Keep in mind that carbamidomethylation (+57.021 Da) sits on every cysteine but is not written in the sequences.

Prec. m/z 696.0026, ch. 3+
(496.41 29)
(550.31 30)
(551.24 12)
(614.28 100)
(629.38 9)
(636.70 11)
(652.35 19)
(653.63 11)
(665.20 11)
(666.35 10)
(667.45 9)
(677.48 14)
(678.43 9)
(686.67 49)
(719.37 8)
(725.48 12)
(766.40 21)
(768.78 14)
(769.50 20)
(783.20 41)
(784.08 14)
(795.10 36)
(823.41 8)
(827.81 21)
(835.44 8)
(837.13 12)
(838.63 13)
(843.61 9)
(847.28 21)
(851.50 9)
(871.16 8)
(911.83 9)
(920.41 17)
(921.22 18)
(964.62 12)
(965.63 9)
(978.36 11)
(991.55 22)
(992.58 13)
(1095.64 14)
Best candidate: MDFKDTLLMPKTDFPMR
ID confidence: almost certain
Mass error: -11.4 ppm
Share of listed intensity explained: 52%
Cleavages seen: 11 of 16
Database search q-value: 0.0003
Source protein: Isoleucine--tRNA ligase (ileS, Q45477)
Species: Bacillus subtilis
Interpreted peaks: y4 550.31, y5 665.20, y6 766.40, y8 991.55, y8++ 496.41, y12++ 725.48, y13++ 783.20, y14++ 847.28, y15+++ 614.28, y16++ 978.36, b7 851.50, b8 964.62, b9 1095.64, a7 823.41, y4 M+1 551.24, b8 M+1 965.63, y8 M+1 992.58

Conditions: The sample material stems from Bacillus subtilis subsp. subtilis str. 168. Experimental condition: strain: 168 trp+; material: cells (intracellular proteins); extract: Arg-C digest; method: LTQ Orbitrap Elite, CID. Fragmentation was done with CID. Low-resolution MS/MS; allow 0.5 m/z on fragment masses.